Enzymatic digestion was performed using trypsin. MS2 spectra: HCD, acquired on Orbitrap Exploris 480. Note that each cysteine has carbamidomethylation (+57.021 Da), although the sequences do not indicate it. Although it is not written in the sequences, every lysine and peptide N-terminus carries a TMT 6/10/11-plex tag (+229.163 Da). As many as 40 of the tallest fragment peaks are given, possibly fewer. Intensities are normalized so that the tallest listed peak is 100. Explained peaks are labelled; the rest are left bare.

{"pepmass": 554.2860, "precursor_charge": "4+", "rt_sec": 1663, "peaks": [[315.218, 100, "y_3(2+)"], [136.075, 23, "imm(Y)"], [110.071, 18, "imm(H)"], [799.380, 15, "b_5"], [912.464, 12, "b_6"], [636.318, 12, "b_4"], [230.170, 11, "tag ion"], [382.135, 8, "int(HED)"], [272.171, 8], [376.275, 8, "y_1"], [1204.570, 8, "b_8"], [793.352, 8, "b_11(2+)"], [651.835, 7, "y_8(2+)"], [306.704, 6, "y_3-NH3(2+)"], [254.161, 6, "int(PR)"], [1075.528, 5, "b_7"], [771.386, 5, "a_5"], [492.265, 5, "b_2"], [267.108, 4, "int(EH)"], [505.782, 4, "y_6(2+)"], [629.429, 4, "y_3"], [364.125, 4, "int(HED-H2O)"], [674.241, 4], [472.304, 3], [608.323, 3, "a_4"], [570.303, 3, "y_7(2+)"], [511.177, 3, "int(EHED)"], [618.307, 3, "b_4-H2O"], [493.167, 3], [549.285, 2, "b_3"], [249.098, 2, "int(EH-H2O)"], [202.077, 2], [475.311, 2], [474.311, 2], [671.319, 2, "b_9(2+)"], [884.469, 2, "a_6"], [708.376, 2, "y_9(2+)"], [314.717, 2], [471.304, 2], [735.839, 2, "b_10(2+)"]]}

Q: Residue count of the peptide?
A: 14 residues long.

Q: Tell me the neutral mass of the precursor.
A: 2213.115 Da, obtained as 4 × (m/z − 1.00728).

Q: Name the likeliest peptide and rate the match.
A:
* FDGSYLYEHEDPRK: secure

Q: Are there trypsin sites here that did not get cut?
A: missed=1; after R13.

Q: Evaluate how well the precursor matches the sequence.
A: Since the calculated m/z is 554.2862, the error works out to -0.4 ppm.

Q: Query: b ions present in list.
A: b2, b3, b4, b5, b6, b7, b8, b9, b10 and b11.